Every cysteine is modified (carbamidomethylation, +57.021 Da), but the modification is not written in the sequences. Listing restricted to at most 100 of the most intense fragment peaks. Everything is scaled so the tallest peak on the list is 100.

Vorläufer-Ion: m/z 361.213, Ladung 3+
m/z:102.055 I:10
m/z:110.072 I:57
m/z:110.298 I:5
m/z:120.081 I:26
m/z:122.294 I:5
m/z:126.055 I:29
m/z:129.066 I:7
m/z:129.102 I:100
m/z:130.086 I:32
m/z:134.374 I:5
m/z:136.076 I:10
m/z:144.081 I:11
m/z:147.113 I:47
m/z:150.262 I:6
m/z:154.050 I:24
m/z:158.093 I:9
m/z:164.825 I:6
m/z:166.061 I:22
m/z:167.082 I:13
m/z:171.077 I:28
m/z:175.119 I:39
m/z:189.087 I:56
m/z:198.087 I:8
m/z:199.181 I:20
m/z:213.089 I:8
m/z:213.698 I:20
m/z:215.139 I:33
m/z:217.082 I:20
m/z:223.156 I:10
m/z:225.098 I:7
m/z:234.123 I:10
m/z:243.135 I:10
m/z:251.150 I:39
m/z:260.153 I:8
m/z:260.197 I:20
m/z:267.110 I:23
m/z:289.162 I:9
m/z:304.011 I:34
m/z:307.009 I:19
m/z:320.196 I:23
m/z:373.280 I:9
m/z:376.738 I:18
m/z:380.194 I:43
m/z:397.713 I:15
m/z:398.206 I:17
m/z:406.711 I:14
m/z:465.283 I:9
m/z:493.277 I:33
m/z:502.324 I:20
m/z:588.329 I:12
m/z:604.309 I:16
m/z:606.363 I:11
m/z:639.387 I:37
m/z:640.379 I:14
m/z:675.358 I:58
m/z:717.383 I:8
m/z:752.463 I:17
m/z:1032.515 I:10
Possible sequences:
1. SEILHELLK	0.99
PTMs: none
Chemical formula: C49H84N12O15
Calculated monoisotopic mass: 1080.6179 Da
Share of listed intensity explained: 44%
Bond coverage: 7 of 8
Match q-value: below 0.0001
Organism: Helicobacter cinaedi
Order not fixed by the main ion series: S1-E2
Ion assignments: y1-H2O = 129.102 | Imm-H = 110.072 | a2 = 189.087 | y1 = 147.113 | int LHE = 380.194 | y5 = 639.387 | int EILH = 493.277 | y1-NH3 = 130.086 | y5++ = 320.196 | y2 = 260.197 | b2 = 217.082 | y4 = 502.324 | y6++ = 376.738 | y6 = 752.463 | Imm-E = 102.055 | y3 = 373.280

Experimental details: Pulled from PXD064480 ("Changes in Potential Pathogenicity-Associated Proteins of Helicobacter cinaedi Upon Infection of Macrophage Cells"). The sample was taken from Helicobacter cinaedi CCUG 18818 = ATCC BAA-847. Sample details: strain: ATCC BAA-847. The proteins were cleaved with trypsin. The instrument used was Q Exactive HF.